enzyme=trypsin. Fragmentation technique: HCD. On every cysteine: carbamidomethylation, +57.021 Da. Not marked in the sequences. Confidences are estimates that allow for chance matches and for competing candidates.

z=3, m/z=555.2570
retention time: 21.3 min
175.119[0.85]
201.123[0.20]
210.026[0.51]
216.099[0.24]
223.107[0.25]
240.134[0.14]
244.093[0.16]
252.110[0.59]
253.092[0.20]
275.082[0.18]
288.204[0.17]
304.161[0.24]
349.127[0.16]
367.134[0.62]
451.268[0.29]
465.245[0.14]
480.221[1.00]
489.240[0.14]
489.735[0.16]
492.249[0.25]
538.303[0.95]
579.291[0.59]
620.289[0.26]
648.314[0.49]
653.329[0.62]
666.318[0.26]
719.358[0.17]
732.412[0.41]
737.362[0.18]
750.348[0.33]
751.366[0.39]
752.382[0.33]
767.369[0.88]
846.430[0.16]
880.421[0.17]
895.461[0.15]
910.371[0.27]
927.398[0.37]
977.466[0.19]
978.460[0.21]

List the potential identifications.
NHDIVSACNDSYIR - 0.99

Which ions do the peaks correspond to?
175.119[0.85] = y1
201.123[0.20] = unknown
210.026[0.51] = unknown
216.099[0.24] = unknown
223.107[0.25] = unknown
240.134[0.14] = unknown
244.093[0.16] = unknown
252.110[0.59] = b2
253.092[0.20] = internal HD
275.082[0.18] = internal CN
288.204[0.17] = y2
304.161[0.24] = unknown
349.127[0.16] = b3-H2O
367.134[0.62] = b3
451.268[0.29] = y3
465.245[0.14] = internal HDIV
480.221[1.00] = b4
489.240[0.14] = unknown
489.735[0.16] = unknown
492.249[0.25] = unknown
538.303[0.95] = y4
579.291[0.59] = b5
620.289[0.26] = unknown
648.314[0.49] = b6-H2O
653.329[0.62] = y5
666.318[0.26] = b6
719.358[0.17] = b7-H2O
732.412[0.41] = unknown
737.362[0.18] = b7
750.348[0.33] = y6-NH3
751.366[0.39] = unknown
752.382[0.33] = unknown
767.369[0.88] = y6
846.430[0.16] = unknown
880.421[0.17] = unknown
895.461[0.15] = unknown
910.371[0.27] = y7-NH3
927.398[0.37] = y7
977.466[0.19] = unknown
978.460[0.21] = unknown

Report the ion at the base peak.
The peak at m/z 480.221 comes from b4, that is, the first 4 residues (NHDI), charge 1+.

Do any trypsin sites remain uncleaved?
Zero.